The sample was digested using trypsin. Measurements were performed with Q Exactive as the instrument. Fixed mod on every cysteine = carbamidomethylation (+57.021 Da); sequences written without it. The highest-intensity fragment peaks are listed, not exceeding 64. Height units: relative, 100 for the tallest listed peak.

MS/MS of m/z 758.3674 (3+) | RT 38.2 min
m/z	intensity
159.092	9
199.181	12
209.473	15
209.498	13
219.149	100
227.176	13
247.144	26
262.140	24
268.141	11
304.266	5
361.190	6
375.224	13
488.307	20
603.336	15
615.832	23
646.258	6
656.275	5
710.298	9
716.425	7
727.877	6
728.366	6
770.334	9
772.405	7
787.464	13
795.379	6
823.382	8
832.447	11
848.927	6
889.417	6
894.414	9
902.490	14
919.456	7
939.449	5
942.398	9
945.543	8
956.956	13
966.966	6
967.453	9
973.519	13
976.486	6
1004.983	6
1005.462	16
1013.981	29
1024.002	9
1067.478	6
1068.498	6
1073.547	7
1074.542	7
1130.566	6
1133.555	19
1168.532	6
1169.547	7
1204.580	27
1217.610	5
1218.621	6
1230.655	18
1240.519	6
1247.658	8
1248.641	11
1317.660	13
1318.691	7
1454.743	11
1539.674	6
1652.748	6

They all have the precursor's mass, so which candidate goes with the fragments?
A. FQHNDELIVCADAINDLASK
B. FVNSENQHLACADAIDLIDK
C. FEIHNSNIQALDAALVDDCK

Choice B (FVNSENQHLACADAIDLIDK). A count of matched b and y ions gives 0 for A, 18 for B and 0 for C.

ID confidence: almost certain, 99%
Annotation:
- y2, 262.140
- y3, 375.224
- y4, 488.307
- y5, 603.336
- y6, 716.425
- y7, 787.464
- y8, 902.490
- y9, 973.519
- y10, 1133.555
- y11, 1204.580
- y12, 1317.660
- y13, 1454.743
- y13²⁺, 727.877
- y15²⁺, 848.927
- y17²⁺, 956.956
- y18²⁺, 1013.981
- b2, 247.144
- b3, 361.190
- y18-H2O²⁺, 1004.983
- y18-NH3²⁺, 1005.462
- b14-H2O, 1539.674
- b14-H2O²⁺, 770.334
- b15-H2O, 1652.748
- a2, 219.149
- internal-LI-CO, 199.181
- internal-LI, 227.176